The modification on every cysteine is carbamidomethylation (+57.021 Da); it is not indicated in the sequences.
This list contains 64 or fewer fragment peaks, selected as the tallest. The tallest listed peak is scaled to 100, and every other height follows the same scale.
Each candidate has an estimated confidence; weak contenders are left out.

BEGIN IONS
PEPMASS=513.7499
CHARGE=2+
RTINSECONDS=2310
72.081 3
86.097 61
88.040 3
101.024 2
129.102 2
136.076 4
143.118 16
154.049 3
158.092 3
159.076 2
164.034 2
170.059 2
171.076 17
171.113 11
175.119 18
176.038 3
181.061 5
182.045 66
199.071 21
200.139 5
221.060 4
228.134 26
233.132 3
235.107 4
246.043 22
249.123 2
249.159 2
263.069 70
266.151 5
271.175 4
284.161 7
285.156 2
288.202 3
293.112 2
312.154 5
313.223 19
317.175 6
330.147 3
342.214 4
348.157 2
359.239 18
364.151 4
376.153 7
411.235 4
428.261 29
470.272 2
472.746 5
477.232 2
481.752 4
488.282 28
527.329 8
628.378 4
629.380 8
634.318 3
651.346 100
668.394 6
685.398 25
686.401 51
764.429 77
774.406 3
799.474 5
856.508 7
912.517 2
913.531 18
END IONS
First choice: DM[Oxidation]IYEALR
Estimated probability: 99%
Calculated mass: 1025.4852 Da; Share of listed intensity explained: 51%; Backbone bonds with an ion: 6 of 7; Protein: glucokinase (SMACR_01265, A0A8S8ZXR2); Protein positions: 654-661; Organism: Sordaria macrospora; Precursor neutral mass: 1025.485 Da
Fragment ions:
y5 651.346
y6 764.429
b2 263.069
immonium L/I 86.097
y4 488.282
b2-CH4SO 199.071
y1 175.119
y3 359.239
b3 376.153
b3-CH4SO 312.154
immonium Y 136.076
y3-NH3 342.214
YEA internal 364.151
precursor-CH4SO^2 481.752
y2-NH3 271.175
a1 88.040
y5-NH3 634.318
y1-NH3 158.092
y2 288.202
IYEA internal 477.232
y4-H2O 470.272
YE internal 293.112
a3 348.157

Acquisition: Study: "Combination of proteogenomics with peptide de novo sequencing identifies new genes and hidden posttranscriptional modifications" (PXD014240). Derived from Sordaria macrospora. Conditions of this sample: strain: R19027 (wild type); genotype: wild type; genome: PRJNA391581; material: mycelium; time: 7 days; medium: BMM liquid medium; method: trypsin digestion, pH 8. Cleavage enzyme: trypsin.